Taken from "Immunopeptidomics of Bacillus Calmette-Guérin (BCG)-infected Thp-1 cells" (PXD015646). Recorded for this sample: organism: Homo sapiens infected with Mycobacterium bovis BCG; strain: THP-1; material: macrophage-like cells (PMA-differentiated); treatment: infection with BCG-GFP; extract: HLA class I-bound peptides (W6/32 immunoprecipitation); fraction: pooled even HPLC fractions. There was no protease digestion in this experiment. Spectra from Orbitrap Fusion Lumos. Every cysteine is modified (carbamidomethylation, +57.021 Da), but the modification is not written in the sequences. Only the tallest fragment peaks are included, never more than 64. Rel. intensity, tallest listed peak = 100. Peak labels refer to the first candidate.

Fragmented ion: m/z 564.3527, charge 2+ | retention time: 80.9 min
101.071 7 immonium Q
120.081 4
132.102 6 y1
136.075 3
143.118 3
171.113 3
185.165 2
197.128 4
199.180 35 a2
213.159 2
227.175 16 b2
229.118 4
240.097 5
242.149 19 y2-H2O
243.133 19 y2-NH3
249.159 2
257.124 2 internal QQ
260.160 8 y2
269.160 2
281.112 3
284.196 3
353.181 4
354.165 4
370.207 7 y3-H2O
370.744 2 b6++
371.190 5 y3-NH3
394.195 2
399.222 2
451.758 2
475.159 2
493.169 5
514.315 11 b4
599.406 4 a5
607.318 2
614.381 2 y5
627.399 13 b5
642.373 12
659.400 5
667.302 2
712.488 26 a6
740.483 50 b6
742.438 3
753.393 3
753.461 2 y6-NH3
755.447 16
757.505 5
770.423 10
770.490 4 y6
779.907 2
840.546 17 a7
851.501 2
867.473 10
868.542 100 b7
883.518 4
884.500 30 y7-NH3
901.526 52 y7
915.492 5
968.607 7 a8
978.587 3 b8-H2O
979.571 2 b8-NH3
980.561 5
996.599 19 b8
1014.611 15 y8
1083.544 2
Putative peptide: LLMRLLQQL
How sure: high, 99%
Mods: none | Theoretical neutral mass: 1126.6896 Da | Backbone bonds with an ion: 8 of 8 | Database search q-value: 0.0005 | Measured neutral mass: 1126.691 Da | Order not shown by the fragments: none